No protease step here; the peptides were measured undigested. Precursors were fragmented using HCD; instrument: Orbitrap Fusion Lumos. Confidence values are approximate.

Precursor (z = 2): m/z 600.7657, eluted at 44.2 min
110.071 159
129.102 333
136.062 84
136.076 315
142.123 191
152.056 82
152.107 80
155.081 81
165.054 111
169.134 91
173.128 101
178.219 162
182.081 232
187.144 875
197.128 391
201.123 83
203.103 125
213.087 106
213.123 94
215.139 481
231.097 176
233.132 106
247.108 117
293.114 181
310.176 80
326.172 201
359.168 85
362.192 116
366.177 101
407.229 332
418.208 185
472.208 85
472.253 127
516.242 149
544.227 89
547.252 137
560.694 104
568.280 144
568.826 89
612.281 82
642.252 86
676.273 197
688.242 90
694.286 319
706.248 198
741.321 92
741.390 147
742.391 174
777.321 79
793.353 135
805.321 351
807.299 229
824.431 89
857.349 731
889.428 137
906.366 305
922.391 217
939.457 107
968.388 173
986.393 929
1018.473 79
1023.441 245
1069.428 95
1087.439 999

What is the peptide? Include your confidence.
ITEYM(+15.99)EHVY (firm)

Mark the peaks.
110.071 Imm-H, 136.076 Imm-Y, 182.081 y1, 187.144 a2, 197.128 b2-H2O, 203.103 int. TE-CO, 213.087 int. TE-H2O, 215.139 b2, 231.097 int. TE, 293.114 int. EY, 326.172 b3-H2O, 366.177 int. EHV, 418.208 y3, 544.227 y8(2+), 547.252 y4, 676.273 y5-H2O, 694.286 y5, 793.353 y6-CH4SO, 857.349 y6, 922.391 y7-CH4SO, 968.388 y7-H2O, 986.393 y7, 1023.441 y8-CH4SO, 1069.428 y8-H2O, 1087.439 y8